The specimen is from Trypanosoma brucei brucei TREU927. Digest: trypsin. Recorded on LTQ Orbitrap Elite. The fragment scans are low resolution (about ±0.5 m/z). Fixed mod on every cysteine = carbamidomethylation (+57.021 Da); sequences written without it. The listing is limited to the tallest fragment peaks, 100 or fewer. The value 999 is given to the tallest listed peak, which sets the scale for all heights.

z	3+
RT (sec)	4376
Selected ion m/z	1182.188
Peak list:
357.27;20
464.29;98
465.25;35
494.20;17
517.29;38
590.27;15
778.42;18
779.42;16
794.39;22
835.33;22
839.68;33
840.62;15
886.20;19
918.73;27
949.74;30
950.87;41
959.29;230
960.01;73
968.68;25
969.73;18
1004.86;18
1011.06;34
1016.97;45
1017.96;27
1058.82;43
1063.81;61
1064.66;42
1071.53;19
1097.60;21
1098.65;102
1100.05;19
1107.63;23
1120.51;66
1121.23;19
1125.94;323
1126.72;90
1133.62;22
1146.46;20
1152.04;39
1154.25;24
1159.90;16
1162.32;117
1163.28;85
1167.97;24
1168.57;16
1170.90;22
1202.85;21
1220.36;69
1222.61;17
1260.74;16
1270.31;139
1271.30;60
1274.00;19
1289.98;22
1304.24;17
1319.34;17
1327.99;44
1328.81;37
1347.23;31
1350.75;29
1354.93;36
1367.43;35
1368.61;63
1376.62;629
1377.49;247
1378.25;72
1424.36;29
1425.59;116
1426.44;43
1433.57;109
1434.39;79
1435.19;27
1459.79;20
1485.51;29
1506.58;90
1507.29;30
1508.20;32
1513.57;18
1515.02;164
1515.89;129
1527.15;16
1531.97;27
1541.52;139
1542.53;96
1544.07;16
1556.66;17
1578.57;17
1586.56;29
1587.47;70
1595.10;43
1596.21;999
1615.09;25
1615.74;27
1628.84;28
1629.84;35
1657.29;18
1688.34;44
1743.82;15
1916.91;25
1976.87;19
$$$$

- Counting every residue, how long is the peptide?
  The peptide has 28 residues.

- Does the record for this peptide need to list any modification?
  No, none.

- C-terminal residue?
  The residue is arginine (R).

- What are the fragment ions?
  464.29 = y4, 1097.60 = y9, 1916.91 = y15, 1162.32 = y18++, 1270.31 = y20++, 1376.62 = y22++, 1433.57 = y23++, 1515.02 = y24++, 1125.94 = y26+++, 517.29 = b4, 794.39 = b6, 1107.63 = b9, 1628.84 = b13, 1541.52 = b24++, 959.29 = y15++ or b15-H2O++, 465.25 = y4 isotope, 1629.84 = b13 isotope

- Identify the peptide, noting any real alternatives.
  GLWCYNPDTDKYDCFIERNEEFLDFAAR
Confidence: very high, 99%
Other contenders: none

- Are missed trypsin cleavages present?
  Total missed: 2 (after K11 and R18).

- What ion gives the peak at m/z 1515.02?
  m/z 1515.02 is labelled y24++, which refers to the last 24 residues (YNPDTDKYDCFIERNEEFLDFAAR), charge 2+.